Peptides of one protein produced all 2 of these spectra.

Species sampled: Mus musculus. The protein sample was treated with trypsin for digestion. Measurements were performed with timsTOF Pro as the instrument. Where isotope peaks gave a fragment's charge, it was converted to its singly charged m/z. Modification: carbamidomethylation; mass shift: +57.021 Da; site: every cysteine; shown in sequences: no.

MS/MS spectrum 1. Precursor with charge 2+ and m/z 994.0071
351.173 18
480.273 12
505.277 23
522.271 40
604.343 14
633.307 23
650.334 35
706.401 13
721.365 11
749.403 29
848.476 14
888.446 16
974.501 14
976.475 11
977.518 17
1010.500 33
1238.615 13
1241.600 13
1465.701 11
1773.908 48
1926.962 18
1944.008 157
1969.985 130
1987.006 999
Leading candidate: NVHK[Carbamyl]QVVEGGYEVLNMK [good, 90%]
Peak assignments:
ion	m/z
y4	505.28
y5	604.34
y9	1010.50
y11	1238.62
y15	1773.91
b3	351.17
b4	522.27
b5	650.33
b6	749.40
b7	848.48
b8	977.52
b5-NH3	633.31
b13-NH3	1465.70
precursor	1987.01

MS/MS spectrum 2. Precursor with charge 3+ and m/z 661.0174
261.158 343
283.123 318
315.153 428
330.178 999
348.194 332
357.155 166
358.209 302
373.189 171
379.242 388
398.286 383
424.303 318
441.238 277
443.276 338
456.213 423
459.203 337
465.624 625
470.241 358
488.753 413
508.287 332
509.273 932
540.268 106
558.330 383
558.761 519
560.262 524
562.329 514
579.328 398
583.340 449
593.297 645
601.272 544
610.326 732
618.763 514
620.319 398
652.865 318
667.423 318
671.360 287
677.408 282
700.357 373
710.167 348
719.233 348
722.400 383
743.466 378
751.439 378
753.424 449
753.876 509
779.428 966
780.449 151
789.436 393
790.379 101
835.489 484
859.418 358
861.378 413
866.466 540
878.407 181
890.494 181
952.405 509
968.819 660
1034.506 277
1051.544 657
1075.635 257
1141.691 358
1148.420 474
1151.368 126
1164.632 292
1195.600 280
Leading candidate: FLSIPCVLGQSGITDFVK [firm, 99%]
Peak assignments:
ion	m/z
y4	508.29
y6	722.40
y7	779.43
y8	866.47
y10	1051.54
y11	1164.63
b2	261.16
b3	348.19
b5	558.33
y9-H2O++	488.75
y10-NH3	1034.51
b3-H2O	330.18
b6-H2O	700.36
CVL internal	373.19
IPCV internal	470.24

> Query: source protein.
L-lactate dehydrogenase C chain (Ldhc, P00342).

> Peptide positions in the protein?
NVHKQVVEGGYEVLNMK (229-245), FLSIPCVLGQSGITDFVK (288-305).

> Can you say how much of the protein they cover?
They cover 35 of 332 residues (11%).